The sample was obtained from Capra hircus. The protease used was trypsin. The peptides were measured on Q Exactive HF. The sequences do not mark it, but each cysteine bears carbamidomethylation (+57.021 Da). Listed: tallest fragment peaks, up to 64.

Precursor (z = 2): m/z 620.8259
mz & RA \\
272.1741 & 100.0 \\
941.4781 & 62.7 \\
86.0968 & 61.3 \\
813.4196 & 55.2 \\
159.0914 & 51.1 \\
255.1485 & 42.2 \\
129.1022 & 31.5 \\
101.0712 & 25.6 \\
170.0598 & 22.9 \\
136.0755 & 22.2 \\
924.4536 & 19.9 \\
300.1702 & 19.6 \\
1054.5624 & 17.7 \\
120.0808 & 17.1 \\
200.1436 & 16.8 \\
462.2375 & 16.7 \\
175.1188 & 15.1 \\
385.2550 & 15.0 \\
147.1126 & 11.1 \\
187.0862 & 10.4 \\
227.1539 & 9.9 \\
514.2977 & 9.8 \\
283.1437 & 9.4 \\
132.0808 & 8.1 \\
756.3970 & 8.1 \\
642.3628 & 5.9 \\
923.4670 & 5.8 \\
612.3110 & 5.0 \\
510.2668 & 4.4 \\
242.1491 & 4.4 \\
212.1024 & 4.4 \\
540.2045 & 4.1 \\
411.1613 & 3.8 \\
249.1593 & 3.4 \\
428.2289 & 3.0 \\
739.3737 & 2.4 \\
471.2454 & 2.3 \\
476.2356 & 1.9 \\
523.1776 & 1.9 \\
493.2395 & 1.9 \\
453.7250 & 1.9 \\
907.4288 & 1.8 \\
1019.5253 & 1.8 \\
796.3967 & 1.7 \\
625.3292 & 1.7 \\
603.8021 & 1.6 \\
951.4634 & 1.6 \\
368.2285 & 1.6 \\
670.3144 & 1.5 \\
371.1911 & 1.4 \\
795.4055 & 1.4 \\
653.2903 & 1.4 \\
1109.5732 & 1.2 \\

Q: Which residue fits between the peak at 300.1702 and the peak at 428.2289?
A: Gap: 128.0587 | Match: glutamine (Q) | Residue mass: 128.0586

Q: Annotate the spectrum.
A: 86.10 (L/I immonium); 101.07 (Q immonium); 159.09 (W immonium); 175.12 (y1); 242.15 (int(LQ)); 272.17 (y2); 300.17 (b2); 368.23 (y3-NH3); 371.19 (int(QEL)); 385.26 (y3); 428.23 (b3); 462.24 (y8-H2O^2); 471.25 (y8^2); 514.30 (y4); 612.31 (prec-NH3^2); 625.33 (y5-NH3); 739.37 (y6-NH3); 756.40 (y6); 795.41 (y7-H2O); 796.40 (y7-NH3); 813.42 (y7); 923.47 (y8-H2O); 924.45 (y8-NH3); 941.48 (y8); 951.46 (b8-H2O); 1054.56 (y9)

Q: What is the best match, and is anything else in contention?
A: WLQGNQELPR (very high)

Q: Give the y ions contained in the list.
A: y1, y2, y3, y4, y6, y7, y8 and y9.

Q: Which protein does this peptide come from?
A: Ig-like domain-containing protein (A0A452EE69), residues 42 to 51.

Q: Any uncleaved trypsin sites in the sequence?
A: None present.

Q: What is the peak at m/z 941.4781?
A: The peak at m/z 941.4781 is y8: the last 8 residues (QGNQELPR), charge 1+.